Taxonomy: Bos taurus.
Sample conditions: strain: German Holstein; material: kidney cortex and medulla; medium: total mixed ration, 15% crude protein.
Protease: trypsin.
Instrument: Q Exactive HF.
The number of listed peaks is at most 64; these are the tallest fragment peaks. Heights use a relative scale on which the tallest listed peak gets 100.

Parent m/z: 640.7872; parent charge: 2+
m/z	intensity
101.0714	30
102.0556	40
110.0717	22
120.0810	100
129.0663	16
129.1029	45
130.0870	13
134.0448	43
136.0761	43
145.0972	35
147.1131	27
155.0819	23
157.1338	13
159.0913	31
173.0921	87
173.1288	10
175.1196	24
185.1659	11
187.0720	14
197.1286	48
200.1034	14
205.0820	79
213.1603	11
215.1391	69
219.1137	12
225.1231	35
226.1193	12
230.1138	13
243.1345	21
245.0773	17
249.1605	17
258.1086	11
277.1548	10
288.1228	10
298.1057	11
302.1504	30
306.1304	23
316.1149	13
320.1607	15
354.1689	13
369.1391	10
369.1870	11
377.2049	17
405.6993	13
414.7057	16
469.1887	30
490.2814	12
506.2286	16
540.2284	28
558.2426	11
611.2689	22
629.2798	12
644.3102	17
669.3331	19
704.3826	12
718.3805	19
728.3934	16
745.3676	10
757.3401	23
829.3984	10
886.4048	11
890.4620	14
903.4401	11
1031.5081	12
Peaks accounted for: y1 134.0448, y2 205.0820, y3 306.1304, b2 243.1345, b5 558.2426, b6 629.2798, b7 757.3401, y2-H2O 187.0720, y3-H2O 288.1228, y5-H2O 506.2286, b2-H2O 225.1231, b3-H2O 354.1689, b5-H2O 540.2284, b6-H2O 611.2689, b8-H2O 886.4048, a1 102.0556, a2 215.1391, int(AT-CO) 145.0972, int(AT-H2O) 155.0819, int(AT) 173.0921, int(AQ) 200.1034, int(FA) 219.1137, int(ED) 245.0773, int(DAA) 258.1086, int(EDA-H2O) 298.1057, int(FAT-H2O) 302.1504, int(EDA) 316.1149, int(FAT) 320.1607, immonium Q 101.0714, immonium F 120.0810
Peptide call: EIEDAAQFATAD (99%)
Mods: none
Formula: C54H81N13O23
Calculated monoisotopic mass: 1279.5568 Da
Explained intensity: 59%
Precursor neutral mass: 1279.560 Da
Peptide ends: one end was not made by the enzyme
Order not shown by the fragments: E1-I2, E3-A5, F8-A9